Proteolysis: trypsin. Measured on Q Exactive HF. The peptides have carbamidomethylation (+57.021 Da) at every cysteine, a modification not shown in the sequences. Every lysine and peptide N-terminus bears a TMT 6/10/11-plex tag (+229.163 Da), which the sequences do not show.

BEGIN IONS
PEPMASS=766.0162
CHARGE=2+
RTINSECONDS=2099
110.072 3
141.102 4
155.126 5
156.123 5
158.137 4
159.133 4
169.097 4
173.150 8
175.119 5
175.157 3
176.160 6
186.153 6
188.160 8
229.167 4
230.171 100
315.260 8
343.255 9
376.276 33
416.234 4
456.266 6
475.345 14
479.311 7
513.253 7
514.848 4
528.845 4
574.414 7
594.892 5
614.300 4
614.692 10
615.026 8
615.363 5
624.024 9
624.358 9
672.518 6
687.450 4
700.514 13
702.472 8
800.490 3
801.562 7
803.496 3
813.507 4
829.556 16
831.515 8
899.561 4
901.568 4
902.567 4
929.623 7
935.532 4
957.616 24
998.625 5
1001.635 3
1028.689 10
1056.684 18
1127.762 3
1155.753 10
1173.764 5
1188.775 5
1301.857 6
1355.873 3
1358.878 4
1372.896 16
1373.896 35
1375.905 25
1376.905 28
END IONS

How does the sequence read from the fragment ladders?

Taking the precursor at m/z 766.0162 with its charge of 2+, we get a neutral mass of 1530.018 Da.

y series (read from the C-terminus; start 19.018, water plus a proton):
y1 376.276: +357.258 = K(+229.16)
y2 475.345: +99.069 = V
y3 574.414: +99.069 = V
y4 702.472: +128.058 = Q
y5 831.515: +129.043 = E
y6 1188.775: +357.260 = K(+229.16)
Going from the last y ion to the whole peptide (MH+): 342.25 = L/I with the terminal +229.16

b ions read from the N-terminal end; the starting point is a proton (1.007):
b1 343.255: +342.248 = L/I with the terminal +229.16
b2 700.514: +357.259 = K(+229.16)
b3 829.556: +129.042 = E
b4 957.616: +128.060 = Q
b5 1056.684: +99.068 = V
b6 1155.753: +99.069 = V
Whole peptide (MH+, less water) minus the last b ion: 357.26 = K(+229.16)

LKEQVVK, calculated mass 1530.011 Da, is the peptide that was matched. The ladders do not distinguish L from I.

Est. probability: 99%
Annotation: intact tag at 230.171, a1 at 315.260, b1 at 343.255, y1 at 376.276, y2 at 475.345, b4²⁺ at 479.311, b5²⁺ at 528.845, y3 at 574.414, y6²⁺ at 594.892, KEQ internal at 615.363, a2 at 672.518, b2 at 700.514, y4 at 702.472, a3 at 801.562, y5-H2O at 813.507, b3 at 829.556, y5 at 831.515, a4 at 929.623, b4 at 957.616, a5 at 1028.689, b5 at 1056.684, a6 at 1127.762, b6 at 1155.753, y6 at 1188.775